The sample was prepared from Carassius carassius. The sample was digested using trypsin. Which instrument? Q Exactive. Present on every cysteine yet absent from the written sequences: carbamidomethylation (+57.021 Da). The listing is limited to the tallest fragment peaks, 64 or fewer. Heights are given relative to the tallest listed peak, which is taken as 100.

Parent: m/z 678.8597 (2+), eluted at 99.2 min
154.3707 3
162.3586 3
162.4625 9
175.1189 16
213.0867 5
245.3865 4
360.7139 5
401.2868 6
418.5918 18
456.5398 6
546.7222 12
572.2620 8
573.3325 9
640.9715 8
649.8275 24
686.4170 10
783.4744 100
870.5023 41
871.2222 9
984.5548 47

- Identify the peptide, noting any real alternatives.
  AATENSPLGDLLR
Est. probability: 99%
Lower-ranked matches: none found

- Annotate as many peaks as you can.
  175.1189,y1
401.2868,y3
573.3325,y5
686.4170,y6
783.4744,y7
870.5023,y8
984.5548,y9